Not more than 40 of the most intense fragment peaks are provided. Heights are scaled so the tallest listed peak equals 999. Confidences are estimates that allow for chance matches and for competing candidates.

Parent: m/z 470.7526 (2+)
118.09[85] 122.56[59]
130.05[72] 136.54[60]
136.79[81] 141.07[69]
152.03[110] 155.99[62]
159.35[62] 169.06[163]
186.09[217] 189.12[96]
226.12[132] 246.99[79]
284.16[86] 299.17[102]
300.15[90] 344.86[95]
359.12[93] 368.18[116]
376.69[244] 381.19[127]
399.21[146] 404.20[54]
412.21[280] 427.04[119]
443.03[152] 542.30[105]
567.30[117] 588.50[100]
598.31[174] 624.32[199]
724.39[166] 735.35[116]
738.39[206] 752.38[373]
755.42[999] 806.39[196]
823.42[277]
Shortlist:
1. GQGRPQQAV | 99%
Precursor mass error: +2.1 ppm
Explained intensity: 71%
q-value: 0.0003
Protein's organism: Homo sapiens
Observed mass: 939.491 Da
Residues the ladder does not order: G1-Q2, G3-R4, P5-Q6
Interpreted peaks:
118.09[85][y1] 122.56[59][?]
130.05[72][?] 136.54[60][?]
136.79[81][?] 141.07[69][?]
152.03[110][?] 155.99[62][?]
159.35[62][?] 169.06[163][b2-NH3]
186.09[217][b2] 189.12[96][y2]
226.12[132][internal PQ] 246.99[79][?]
284.16[86][?] 299.17[102][y3-H2O]
300.15[90][y3-NH3] 344.86[95][?]
359.12[93][?] 368.18[116][b7-NH3^2]
376.69[244][b7^2] 381.19[127][?]
399.21[146][b4] 404.20[54][?]
412.21[280][b8^2] 427.04[119][?]
443.03[152][?] 542.30[105][y5]
567.30[117][?] 588.50[100][?]
598.31[174][?] 624.32[199][b6]
724.39[166][a7] 735.35[116][b7-NH3]
738.39[206][y7-NH3] 752.38[373][b7]
755.42[999][y7] 806.39[196][b8-NH3]
823.42[277][b8]

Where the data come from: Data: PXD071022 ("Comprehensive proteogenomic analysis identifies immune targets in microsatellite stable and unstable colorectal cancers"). Source organism: Homo sapiens. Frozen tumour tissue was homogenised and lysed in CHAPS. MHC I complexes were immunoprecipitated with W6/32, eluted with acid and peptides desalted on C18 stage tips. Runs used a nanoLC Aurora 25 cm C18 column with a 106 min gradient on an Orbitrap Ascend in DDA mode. Recorded for this sample: material: primary tumor tissue (colon); clinical group: colorectal adenocarcinoma; extract: HLA class I peptides (W6/32 immunoprecipitation). Enzyme field: none; sample not digested. Source instrument: Orbitrap Ascend.